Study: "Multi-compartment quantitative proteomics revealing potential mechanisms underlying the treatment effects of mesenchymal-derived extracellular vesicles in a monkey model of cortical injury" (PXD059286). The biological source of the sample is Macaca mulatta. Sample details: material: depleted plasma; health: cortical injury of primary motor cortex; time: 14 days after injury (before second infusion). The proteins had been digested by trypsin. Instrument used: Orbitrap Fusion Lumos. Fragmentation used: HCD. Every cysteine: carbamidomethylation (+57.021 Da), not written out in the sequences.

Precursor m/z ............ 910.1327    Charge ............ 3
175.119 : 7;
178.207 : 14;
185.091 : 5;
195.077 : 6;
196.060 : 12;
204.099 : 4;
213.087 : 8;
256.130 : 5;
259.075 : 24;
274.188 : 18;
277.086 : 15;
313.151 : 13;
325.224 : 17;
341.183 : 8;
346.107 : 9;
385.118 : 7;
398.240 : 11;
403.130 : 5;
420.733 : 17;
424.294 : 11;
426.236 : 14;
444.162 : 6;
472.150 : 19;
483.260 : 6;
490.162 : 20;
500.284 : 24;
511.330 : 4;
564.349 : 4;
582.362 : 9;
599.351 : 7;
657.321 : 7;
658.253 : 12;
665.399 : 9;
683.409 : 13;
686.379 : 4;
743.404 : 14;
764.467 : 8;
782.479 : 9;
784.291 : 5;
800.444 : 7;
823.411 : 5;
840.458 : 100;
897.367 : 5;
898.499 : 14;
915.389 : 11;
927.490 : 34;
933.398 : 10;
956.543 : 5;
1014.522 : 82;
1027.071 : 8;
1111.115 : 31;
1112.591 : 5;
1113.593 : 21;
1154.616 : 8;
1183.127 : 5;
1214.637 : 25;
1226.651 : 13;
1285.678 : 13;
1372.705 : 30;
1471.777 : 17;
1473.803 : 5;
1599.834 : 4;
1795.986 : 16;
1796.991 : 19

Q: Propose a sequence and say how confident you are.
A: EM(ox)SGSPASGIPVKVSATVSSPGSVPEVR
Match confidence: 99%
Could also be: none in contention

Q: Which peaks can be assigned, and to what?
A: [(175.119, "y1"), (274.188, "y2"), (500.284, "y4"), (599.351, "y5"), (686.379, "y6"), (743.404, "y7"), (840.458, "y8"), (420.733, "y8²⁺"), (927.490, "y9"), (1014.522, "y10"), (1113.593, "y11"), (1214.637, "y12"), (1285.678, "y13"), (1372.705, "y14"), (1471.777, "y15"), (800.444, "y16²⁺"), (1795.986, "y18"), (898.499, "y18²⁺"), (1027.071, "y21²⁺"), (1111.115, "y23²⁺"), (1226.651, "y26²⁺"), (277.086, "b2"), (933.398, "b10"), (483.260, "y4-NH3"), (213.087, "b2-CH4SO"), (259.075, "b2-H2O"), (346.107, "b3-H2O"), (403.130, "b4-H2O"), (490.162, "b5-H2O"), (658.253, "b7-H2O"), (915.389, "b10-H2O"), (185.091, "SP internal"), (256.130, "SPA internal"), (313.151, "GSPA internal"), (325.224, "PVK internal"), (341.183, "PGSV internal"), (424.294, "PVKV internal"), (426.236, "PASGI internal"), (582.362, "PVKVSA internal"), (1796.991, "y18 13C")]

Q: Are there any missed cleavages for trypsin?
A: The number of missed sites is 1: after K13.